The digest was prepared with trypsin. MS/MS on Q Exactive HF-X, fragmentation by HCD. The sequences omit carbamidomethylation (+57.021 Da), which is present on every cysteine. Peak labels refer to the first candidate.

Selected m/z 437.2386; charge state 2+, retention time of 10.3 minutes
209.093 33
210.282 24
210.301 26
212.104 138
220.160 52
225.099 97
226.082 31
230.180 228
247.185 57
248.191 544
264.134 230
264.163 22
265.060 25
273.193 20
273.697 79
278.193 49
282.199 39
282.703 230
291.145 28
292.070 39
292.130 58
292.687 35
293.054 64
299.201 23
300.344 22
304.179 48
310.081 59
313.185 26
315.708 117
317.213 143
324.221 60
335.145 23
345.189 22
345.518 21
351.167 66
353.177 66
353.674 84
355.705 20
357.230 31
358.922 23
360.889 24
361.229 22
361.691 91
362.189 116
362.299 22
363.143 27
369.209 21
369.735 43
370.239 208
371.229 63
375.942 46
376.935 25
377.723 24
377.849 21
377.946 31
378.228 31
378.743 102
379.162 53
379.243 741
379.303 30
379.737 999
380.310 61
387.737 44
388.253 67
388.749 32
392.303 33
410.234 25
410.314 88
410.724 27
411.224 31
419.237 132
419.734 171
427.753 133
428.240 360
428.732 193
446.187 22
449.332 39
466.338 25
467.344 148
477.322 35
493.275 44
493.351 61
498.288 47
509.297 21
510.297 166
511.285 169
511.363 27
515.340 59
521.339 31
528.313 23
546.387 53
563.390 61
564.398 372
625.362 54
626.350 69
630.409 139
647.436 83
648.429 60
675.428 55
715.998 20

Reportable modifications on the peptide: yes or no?
Affirmative: phosphorylation on T2, a SILAC label on K5 and a SILAC label on K7.

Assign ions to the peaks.
248.191 y2, 564.398 y5, 282.703 y5²⁺, 230.180 y2-H2O, 467.344 y4, 317.213 int(PSK[Label:2H(4)]), 212.104 b2-H3PO4, 647.436 y6-H3PO4, 273.697 y5-H2O²⁺, 388.253 parent-H3PO4²⁺, 293.054 b2-NH3, 380.310 y3, 324.221 y6-H3PO4²⁺, 310.081 b2, 625.362 b6-H3PO4, 546.387 y5-H2O, 449.332 y4-H2O, 292.070 b2-H2O, 313.185 b6-H3PO4²⁺, 299.201 int(PSK[Label:2H(4)]-H2O), 528.313 b5-H3PO4, 362.299 y3-H2O

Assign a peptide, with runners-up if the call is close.
QT[Phospho]PSK[Label:2H(4)]PK[Label:2H(4)]
How sure: 99%

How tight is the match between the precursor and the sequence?
A theoretical m/z of 437.2377 puts the error at +2.1 ppm.

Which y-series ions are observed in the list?
y2, y3, y4 and y5.

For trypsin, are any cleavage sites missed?
There are none.

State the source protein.
Denticleless protein homolog (DTL, Q9NZJ0), residues 195 to 201.